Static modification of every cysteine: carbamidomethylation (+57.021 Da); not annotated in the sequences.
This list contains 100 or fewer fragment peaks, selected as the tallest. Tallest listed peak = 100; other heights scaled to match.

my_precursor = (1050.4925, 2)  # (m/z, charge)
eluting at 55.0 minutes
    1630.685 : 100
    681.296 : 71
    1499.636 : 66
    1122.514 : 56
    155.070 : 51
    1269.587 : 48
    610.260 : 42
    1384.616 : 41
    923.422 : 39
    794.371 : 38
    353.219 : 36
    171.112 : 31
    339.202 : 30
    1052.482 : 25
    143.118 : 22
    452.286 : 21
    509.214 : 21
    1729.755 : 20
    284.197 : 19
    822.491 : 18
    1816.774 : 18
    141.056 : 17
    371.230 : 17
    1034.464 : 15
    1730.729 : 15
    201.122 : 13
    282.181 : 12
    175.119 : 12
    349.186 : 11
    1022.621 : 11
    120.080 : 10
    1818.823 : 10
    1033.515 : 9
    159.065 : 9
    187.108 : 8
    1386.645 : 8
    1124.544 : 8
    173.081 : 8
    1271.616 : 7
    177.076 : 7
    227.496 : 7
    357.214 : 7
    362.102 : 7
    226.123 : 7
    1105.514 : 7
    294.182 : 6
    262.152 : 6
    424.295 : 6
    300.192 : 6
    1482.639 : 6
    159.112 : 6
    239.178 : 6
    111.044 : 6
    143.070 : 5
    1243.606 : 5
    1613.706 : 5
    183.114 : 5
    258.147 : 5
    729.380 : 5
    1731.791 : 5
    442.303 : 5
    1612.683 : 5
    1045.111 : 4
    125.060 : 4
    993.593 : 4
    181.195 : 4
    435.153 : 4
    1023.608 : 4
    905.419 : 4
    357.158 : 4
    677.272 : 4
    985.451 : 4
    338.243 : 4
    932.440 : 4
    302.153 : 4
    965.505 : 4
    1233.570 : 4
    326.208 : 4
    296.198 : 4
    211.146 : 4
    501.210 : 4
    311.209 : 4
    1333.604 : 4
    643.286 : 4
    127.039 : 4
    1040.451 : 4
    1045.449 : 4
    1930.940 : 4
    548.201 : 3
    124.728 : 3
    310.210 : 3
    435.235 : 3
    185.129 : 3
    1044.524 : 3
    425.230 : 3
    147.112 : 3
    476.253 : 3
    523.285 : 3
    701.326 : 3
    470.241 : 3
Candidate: GILSVMDDFAQEIATCSSR
Match confidence: 99%
Competing matches: n/a
Mods: only the fixed ones; Monoisotopic mass: 2098.9663 Da; Mass error: +2.0 ppm; Intensity explained: 65%; Protein's organism: Bos taurus; Order taken from the database: G1-I2, A10-Q11
Annotation:
  175.119 y1
  262.152 y2
  349.186 y3
  509.214 y4
  610.260 y5
  681.296 y6
  794.371 y7
  923.422 y8
  1122.514 y10
  1269.587 y11
  1384.616 y12
  1499.636 y13
  1630.685 y14
  1729.755 y15
  1816.774 y16
  171.112 b2
  284.197 b3
  371.230 b4
  905.419 y8-18
  1034.464 y9-17
  1482.639 y13-17
  1612.683 y14-18
  353.219 b4-18
  452.286 b5-18
  143.118 a2
  159.112 int(SV-28)
  183.114 int(LS-18)
  185.129 int(IA)
  187.108 int(SV)
  201.122 int(LS)
  282.181 int(LSV-18)
  300.192 int(LSV)
  362.102 int(MDD)
  120.080 Imm-F

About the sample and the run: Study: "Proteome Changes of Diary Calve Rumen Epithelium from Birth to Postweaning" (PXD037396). Sample: Bos taurus. The sample: strain: Holstein; material: rumen epithelium. The enzyme used for digestion was trypsin. These are HCD spectra acquired on Q Exactive HF.